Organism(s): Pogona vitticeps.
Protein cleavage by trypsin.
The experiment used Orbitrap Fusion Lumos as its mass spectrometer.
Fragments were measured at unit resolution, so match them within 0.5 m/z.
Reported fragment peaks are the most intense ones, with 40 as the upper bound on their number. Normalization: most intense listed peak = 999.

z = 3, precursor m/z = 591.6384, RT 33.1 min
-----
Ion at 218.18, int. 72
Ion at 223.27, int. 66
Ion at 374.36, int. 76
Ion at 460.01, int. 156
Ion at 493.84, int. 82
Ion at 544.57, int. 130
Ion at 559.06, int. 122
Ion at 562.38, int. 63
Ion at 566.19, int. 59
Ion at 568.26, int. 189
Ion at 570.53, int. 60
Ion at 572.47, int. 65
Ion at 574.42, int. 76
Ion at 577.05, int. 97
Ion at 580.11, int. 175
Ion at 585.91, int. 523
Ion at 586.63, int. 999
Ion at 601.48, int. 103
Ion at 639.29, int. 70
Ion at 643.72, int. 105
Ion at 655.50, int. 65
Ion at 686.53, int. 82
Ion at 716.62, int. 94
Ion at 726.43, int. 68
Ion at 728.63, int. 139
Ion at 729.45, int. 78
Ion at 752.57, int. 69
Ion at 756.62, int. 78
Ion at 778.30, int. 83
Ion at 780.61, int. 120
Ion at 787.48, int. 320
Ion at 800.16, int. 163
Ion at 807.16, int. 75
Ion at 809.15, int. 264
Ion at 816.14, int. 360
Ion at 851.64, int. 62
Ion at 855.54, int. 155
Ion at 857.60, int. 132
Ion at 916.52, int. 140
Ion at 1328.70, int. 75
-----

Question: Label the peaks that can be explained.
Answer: 218.18 [y2] | 374.36 [y4] | 493.84 [b9^2] | 544.57 [y15^3] | 568.26 [y16^3] | 585.91 [prec-H2O^3] | 586.63 [b11^2] | 601.48 [y6] | 643.72 [b12^2 or y12-H2O^2] | 716.62 [y13^2] | 728.63 [b7] | 729.45 [b7+i] | 778.30 [b15^2] | 780.61 [y14^2] | 787.48 [y8] | 807.16 [y15-H2O^2] | 816.14 [y15^2] | 851.64 [y16^2] | 857.60 [b8] | 916.52 [y9]

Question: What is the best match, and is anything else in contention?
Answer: AAAKKEEEEGENLGVAK
Probability correct: 99%

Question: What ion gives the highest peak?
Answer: At m/z 586.63 the ion is b11^2, which denotes the first 11 residues (AAAKKEEEEGE), charge 2+.

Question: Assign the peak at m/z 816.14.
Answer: The peak at m/z 816.14 belongs to y15^2, i.e. the last 15 residues (AKKEEEEGENLGVAK), charge 2+.

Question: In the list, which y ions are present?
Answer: y2, y4, y6, y8, y9, y13, y14, y15 and y16.